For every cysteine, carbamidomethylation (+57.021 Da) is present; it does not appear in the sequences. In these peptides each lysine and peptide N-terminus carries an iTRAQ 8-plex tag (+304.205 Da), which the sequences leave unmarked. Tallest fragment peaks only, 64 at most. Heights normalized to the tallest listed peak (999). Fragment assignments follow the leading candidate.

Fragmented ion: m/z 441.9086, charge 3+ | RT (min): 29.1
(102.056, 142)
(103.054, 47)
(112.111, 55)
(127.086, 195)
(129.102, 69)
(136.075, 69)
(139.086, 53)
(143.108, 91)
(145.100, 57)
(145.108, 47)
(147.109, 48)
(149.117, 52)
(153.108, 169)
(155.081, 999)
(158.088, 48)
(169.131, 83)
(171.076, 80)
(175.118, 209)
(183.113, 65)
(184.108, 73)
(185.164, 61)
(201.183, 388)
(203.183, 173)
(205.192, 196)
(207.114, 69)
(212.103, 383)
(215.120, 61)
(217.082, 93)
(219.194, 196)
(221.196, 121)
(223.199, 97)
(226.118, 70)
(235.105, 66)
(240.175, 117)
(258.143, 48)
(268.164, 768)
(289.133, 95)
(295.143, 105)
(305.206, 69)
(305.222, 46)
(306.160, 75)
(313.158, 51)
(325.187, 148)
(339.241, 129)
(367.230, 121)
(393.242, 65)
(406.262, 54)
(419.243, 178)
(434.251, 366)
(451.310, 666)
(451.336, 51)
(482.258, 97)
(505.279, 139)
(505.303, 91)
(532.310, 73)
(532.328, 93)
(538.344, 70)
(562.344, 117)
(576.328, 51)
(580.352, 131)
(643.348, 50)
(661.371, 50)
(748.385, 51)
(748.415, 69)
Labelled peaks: 434.251 (b(1)) | 175.118 (y(1)) | 419.243 (y(3)) | 102.056 (E immonium) | 289.133 (y(2)-NH3) | 532.328 (y(4)) | 306.160 (y(2)) | 406.262 (a(1)) | 576.328 (b(3)) | 661.371 (y(5))
Interpretation: EAASELLMR
Confidence in the match: strong, 90%
Modified residues: only the fixed ones
Explained intensity: 15%
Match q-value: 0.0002
Order not fixed by the main ion series: none

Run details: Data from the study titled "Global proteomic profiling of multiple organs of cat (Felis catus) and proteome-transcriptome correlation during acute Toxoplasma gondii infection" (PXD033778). Sample source (organism): Felis catus. Experimental condition: time: 7 days post-infection. The digest was prepared with trypsin. Acquired on TripleTOF 5600.